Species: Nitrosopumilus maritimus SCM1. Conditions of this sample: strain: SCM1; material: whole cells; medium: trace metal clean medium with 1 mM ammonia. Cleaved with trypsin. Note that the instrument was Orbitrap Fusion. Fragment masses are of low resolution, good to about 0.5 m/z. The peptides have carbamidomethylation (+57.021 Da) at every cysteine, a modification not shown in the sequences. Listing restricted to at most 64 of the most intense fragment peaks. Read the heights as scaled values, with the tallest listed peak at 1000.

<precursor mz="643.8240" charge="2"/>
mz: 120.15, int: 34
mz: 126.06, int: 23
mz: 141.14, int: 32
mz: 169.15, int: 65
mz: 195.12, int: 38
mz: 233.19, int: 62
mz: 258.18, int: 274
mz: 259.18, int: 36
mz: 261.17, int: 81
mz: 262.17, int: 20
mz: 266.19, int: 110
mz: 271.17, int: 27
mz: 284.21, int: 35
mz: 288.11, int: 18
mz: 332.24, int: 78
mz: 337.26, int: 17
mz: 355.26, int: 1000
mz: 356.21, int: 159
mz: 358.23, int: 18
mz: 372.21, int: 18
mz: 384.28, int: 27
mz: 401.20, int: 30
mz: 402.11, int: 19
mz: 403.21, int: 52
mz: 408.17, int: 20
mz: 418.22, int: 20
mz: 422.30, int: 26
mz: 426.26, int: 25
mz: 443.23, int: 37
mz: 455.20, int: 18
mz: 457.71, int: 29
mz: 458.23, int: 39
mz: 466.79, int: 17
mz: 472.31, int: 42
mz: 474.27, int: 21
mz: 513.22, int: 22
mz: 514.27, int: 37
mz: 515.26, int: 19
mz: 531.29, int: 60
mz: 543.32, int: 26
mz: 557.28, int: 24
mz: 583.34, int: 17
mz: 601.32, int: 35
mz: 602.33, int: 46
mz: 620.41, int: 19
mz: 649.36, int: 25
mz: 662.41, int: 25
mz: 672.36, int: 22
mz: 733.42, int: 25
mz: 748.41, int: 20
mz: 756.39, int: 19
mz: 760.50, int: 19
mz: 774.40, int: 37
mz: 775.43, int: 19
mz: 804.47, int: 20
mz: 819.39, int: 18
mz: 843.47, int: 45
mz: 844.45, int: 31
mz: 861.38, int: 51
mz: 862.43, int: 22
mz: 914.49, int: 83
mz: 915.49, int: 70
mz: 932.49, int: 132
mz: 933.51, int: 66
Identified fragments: y3 at 258.18, y4 at 355.26, y5 at 426.26, b2 at 261.17, b3 at 332.24, b4 at 403.21, b5 at 531.29, b6 at 602.33, b8 at 774.40, b9 at 861.38, b10 at 932.49, b5-NH3 at 514.27, b9-H2O at 843.47, b10-H2O at 914.49, a2 at 233.19, y4 isotope at 356.21, b8 isotope at 775.43, b9 isotope at 862.43, b10 isotope at 933.51
Peptide matches: {"FLAAQAGDSAPPAA": "almost certain"}
Elemental formula: C57H87N15O19
Calculated mass: 1285.6303 Da
Source protein: Ferritin Dps family protein (Nmar_0573, A9A256)
Precursor neutral mass: 1285.633 Da